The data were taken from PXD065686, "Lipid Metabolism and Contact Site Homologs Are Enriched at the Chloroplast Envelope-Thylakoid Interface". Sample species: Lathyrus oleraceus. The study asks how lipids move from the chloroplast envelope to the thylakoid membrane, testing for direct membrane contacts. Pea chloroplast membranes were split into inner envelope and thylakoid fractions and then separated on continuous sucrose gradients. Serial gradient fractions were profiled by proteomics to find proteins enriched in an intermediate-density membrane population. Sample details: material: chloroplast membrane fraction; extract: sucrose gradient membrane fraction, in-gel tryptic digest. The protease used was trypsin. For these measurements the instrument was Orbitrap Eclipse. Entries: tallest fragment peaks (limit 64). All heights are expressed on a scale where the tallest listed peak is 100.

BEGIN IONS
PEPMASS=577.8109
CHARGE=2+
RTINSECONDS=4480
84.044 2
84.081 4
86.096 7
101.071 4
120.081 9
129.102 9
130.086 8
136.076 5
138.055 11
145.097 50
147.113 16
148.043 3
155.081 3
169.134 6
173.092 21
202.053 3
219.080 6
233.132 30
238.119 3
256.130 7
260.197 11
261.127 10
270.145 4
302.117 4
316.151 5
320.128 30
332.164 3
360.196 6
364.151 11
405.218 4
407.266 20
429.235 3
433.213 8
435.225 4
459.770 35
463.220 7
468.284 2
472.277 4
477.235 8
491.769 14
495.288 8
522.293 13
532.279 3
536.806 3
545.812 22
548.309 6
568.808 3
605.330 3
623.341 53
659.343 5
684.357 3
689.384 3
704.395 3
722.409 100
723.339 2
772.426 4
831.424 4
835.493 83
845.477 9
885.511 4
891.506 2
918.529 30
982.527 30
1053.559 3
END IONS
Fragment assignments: 722.409 -> y6, 835.493 -> y7, 623.341 -> y5, 145.097 -> a2, 459.770 -> y8-CH4SO²⁺, 320.128 -> b3, 918.529 -> y8-CH4SO, 233.132 -> int M[Oxidation]I-CO, 982.527 -> y8, 545.812 -> p-CH4SO²⁺, 173.092 -> b2, 407.266 -> y3, 147.113 -> y1, 491.769 -> y8²⁺, 522.293 -> y4, 364.151 -> int TDF, 260.197 -> y2, 261.127 -> int M[Oxidation]I, 120.081 -> immonium F, 129.102 -> y1-H2O, 477.235 -> int TDFL, 130.086 -> y1-NH3, 433.213 -> b4, 463.220 -> int VTDF, 256.130 -> b3-CH4SO, 86.096 -> immonium L/I, 360.196 -> int M[Oxidation]IV, 219.080 -> int AM[Oxidation], 316.151 -> int VTD, 84.081 -> immonium K-NH3, 831.424 -> b8-CH4SO, 302.117 -> b3-H2O, 405.218 -> a4, 429.235 -> int IVTD, 155.081 -> b2-H2O, 332.164 -> int AM[Oxidation]I, 684.357 -> b7-CH4SO, 605.330 -> y5-H2O, 704.395 -> y6-H2O, 568.808 -> p-H2O²⁺, 532.279 -> b5, 1053.559 -> y9, 468.284 -> b5-CH4SO
Proposed peptide: TAM[Oxidation]IVTDFLK, 99%
Mods: oxidation on M3
Error: +1.7 ppm
Matched intensity: 88%
Cleavages seen: 9 of 9
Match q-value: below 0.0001
Protein match: Protein root UVB sensitive 2 (KIW84_032055, A0A9D5B1Q2)
Residues: 265-274
Protein's organism: Pisum sativum
Neutral mass: 1153.607 Da